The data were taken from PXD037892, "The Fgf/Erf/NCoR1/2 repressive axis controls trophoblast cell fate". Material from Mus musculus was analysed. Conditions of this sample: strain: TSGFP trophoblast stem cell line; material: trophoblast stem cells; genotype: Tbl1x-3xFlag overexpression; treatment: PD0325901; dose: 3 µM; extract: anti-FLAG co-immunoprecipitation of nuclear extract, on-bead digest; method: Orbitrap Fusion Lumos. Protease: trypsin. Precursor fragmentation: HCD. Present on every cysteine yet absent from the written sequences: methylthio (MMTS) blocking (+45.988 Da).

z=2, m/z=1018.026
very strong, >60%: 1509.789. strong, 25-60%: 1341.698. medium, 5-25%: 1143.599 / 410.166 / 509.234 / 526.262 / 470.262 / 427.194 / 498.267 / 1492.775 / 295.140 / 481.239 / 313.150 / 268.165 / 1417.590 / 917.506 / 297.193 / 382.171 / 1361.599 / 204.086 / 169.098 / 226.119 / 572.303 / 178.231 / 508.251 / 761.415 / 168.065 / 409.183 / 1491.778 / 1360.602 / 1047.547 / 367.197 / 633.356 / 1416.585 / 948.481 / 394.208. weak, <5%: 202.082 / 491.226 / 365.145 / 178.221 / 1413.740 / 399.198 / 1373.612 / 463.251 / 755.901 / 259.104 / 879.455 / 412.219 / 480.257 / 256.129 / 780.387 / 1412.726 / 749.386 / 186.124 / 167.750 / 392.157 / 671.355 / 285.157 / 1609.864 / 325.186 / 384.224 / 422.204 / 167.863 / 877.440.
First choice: NSGPAVPAPTPEGVQAVNTTK
Confidence: almost certain
Mods: none; Calculated monoisotopic mass: 2034.0382 Da; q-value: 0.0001; Protein: Treacle protein domain-containing protein (Tcof1, Q3TAB2); Protein positions: 222-242; Precursor neutral mass: 2034.037 Da; Order taken from the database: N1-S2, P4-A5, P9-T10, P11-E12, G13-V14, A16-V17, N18-K21
Marked peaks: 169.098 is PA internal; 202.082 is b2; 226.119 is GPA internal; 259.104 is b3; 268.165 is PAV internal; 285.157 is GVQ internal; 313.150 is SGPA internal; 325.186 is GPAV internal; 367.197 is PAPT internal; 399.198 is a5; 409.183 is b5-H2O; 410.166 is b5-NH3; 427.194 is b5; 463.251 is y4; 498.267 is a6; 508.251 is b6-H2O; 509.234 is b6-NH3; 526.262 is b6; 572.303 is y11²⁺; 633.356 is y6; 671.355 is y13²⁺; 761.415 is y7; 917.506 is y9; 1143.599 is y11; 1341.698 is y13; 1412.726 is y14; 1413.740 is y14 iso1; 1491.778 is y15-H2O; 1492.775 is y15-NH3; 1509.789 is y15